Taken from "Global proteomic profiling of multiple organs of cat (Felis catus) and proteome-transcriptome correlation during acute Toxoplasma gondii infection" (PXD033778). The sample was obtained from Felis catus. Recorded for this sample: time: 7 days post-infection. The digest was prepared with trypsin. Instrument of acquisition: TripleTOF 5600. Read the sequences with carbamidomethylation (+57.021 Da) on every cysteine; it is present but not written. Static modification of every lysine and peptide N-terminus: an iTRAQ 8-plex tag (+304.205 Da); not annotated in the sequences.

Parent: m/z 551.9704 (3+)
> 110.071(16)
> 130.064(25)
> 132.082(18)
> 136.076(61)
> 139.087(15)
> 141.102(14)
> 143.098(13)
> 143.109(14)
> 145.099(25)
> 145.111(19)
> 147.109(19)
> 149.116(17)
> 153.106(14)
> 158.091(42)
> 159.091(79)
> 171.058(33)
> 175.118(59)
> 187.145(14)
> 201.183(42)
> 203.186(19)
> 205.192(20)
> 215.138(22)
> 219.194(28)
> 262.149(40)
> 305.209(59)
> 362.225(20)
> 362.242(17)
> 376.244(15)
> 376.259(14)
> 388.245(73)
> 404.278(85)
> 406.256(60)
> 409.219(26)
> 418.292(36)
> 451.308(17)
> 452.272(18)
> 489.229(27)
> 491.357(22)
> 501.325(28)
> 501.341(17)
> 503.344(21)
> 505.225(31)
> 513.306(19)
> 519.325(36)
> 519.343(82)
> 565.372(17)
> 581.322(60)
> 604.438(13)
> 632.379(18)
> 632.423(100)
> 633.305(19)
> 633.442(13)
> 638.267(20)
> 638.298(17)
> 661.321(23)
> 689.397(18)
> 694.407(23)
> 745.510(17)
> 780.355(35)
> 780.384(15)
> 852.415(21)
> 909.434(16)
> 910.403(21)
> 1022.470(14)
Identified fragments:
mz,ion
158.091,y_1-NH3
175.118,y_1
262.149,y_2
305.209,tag ion
406.256,b_1
491.357,a_2
501.341,b_2-H2O
505.225,y_4
519.343,b_2
604.438,a_3
632.423,b_3
633.305,y_5
745.510,b_4
780.355,y_6
1022.470,y_8
Candidate sequences:
1. TLLLEFQNESR (99%)
Modified residues: only the fixed ones
Chemical formula: C66[13C]7H120N19[15N]O23
Theoretical neutral mass: 1652.9040 Da
Error: -8.9 ppm
Share of listed intensity explained: 33%
Bonds covered: 9 of 10
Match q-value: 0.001
Source protein: protein-tyrosine-phosphatase (PTPN12, A0ABI7YBH7)
Species: Felis catus
Precursor neutral mass: 1652.889 Da
Order not fixed by the main ion series: N8-E9